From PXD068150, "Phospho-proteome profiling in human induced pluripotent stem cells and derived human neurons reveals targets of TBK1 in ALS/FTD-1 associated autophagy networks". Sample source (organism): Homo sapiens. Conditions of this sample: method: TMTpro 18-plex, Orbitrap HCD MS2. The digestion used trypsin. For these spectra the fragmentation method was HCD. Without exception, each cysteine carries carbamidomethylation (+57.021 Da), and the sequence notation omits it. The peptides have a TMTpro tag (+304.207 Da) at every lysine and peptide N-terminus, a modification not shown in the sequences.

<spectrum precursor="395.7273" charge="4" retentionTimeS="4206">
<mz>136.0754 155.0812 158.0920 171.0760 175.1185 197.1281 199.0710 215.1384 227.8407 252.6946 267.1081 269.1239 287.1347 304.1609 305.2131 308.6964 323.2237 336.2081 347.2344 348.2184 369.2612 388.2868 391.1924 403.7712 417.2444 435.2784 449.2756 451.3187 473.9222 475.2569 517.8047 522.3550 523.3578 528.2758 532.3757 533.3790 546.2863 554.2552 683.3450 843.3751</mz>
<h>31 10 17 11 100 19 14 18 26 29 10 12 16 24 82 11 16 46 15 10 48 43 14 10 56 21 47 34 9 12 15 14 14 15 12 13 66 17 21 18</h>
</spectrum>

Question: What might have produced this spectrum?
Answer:
1) KCHEIER (99%)

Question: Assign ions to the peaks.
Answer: {"y1": 175.1185, "y2": 304.1609, "y3": 417.2444, "y4": 546.2863, "y5": 683.3450, "y6": 843.3751, "b1^2": 369.2612, "b2^2": 449.2756, "b3^2": 517.8047, "y1-17": 158.0920, "y2-17": 287.1347, "y4-18": 528.2758, "int HE": 267.1081, "whole tag": 305.2131}

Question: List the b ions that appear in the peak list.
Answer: b1, b2 and b3.

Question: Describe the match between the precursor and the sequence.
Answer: We calculate m/z 395.7272, so the error is +0.2 ppm.

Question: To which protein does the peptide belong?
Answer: N-alpha-acetyltransferase 15, NatA auxiliary subunit (NAA15, Q9BXJ9), residues 507 to 513.